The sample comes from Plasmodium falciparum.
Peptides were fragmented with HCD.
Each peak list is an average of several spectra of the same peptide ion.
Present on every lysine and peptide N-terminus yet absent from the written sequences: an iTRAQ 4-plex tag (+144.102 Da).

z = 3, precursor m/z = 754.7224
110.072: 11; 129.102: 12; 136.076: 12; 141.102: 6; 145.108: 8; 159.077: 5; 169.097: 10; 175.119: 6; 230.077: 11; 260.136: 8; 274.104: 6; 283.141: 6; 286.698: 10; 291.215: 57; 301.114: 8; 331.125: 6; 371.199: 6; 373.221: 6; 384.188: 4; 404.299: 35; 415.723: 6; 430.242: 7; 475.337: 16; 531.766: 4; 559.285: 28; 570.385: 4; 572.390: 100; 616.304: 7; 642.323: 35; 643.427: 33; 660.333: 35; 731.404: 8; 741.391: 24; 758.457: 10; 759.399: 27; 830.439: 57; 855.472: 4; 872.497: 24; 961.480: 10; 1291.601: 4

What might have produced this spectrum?
DLGETVAMTGDGVNDAPALK
Conf.: 99%
Lower-ranked matches: none

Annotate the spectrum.
572.390	y4
291.215	y1
830.439	b7
660.333	b5
404.299	y2
642.323	b5-H2O
643.427	y5
559.285	b4
759.399	b6
741.391	b6-H2O
872.497	y7
475.337	y3
230.077	int ND
961.480	b8
286.698	y4²⁺
169.097	int AP
758.457	y6
301.114	int NDA
260.136	b1
145.108	whole tag
731.404	a6
430.242	b3
331.125	int TGDG
141.102	int AP-CO
274.104	int TGD
373.221	b2
159.077	int TG
855.472	y7-NH3
1291.601	b12

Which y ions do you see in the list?
y1, y2, y3, y4, y5, y6 and y7.